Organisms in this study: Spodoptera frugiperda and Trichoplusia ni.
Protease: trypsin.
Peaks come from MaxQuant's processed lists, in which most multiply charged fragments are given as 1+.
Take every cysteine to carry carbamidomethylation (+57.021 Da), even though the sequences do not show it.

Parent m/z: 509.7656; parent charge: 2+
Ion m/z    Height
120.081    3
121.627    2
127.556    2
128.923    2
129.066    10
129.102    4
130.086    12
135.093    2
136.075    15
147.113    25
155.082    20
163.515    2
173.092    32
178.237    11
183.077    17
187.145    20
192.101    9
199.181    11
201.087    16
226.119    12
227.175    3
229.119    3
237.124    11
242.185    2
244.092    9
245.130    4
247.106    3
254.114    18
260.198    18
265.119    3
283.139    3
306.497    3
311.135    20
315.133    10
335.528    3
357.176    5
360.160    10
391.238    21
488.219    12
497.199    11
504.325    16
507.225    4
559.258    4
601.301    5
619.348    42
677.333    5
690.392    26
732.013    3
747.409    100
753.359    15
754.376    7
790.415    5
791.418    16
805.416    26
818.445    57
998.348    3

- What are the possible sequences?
  * EAAGADIMIK	99%

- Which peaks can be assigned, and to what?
  y1 at 147.113 | y2 at 260.198 | y3 at 391.238 | y4 at 504.325 | y5 at 619.348 | y6 at 690.392 | y7 at 747.409 | y8 at 818.445 | b2 at 201.087 | y1-H2O at 129.102 | y1-NH3 at 130.086 | y2-H2O at 242.185 | b2-H2O at 183.077 | b3-H2O at 254.114 | b4-H2O at 311.135 | b6-H2O at 497.199 | a2 at 173.092 | internal AG at 129.066 | internal DI at 229.119 | internal GAD at 244.092 | internal IM at 245.130 | internal AGAD at 315.133 | internal GADI at 357.176 | internal DIM at 360.160

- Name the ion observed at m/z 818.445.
  At m/z 818.445: y8, corresponding to the last 8 residues (AGADIMIK), charge 1+.

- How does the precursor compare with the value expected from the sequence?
  m/z (calc) = 509.7655; error = +0.2 ppm.

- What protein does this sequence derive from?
  Protein unc-45 homolog B (LOC113496325, A0A7E5VSH6, Trichoplusia ni), residues 171 to 180.

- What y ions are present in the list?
  y1, y2, y3, y4, y5, y6, y7 and y8.